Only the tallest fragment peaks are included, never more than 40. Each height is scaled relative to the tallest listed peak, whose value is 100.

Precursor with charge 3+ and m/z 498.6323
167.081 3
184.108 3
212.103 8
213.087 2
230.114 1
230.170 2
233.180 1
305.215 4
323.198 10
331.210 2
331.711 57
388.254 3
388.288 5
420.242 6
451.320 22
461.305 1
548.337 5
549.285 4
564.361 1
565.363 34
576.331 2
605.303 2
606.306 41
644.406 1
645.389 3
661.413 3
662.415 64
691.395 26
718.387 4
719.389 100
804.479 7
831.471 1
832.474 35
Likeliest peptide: (+304.21)-DEGLLPNK(+304.21) 99%
Modifications: a TMTpro tag on the N-terminus and a TMTpro tag on K8
Calculated monoisotopic mass: 1492.8746 Da
Precursor error: +0.3 ppm
Cleavages seen: 7 of 7
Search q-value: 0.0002
Protein match: Leucine carboxyl methyltransferase 1 (Lcmt1, A2RTH5)
Taxon: Mus musculus
Neutral mass: 1492.875 Da
Labelled peaks:
- int(PN-CO), 184.108
- int(PN), 212.103
- whole tag, 305.215
- y3-NH3 2+, 323.198
- y3 2+, 331.711
- y4 2+, 388.254
- b1, 420.242
- y1, 451.320
- y2-NH3, 548.337
- b2, 549.285
- y2, 565.363
- b3, 606.306
- y3-H2O, 644.406
- y3-NH3, 645.389
- y3, 662.415
- a4, 691.395
- b4, 719.389
- a5, 804.479
- b5, 832.474

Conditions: Source organism: Mus musculus. Digestion: trypsin. Fragmentation = HCD.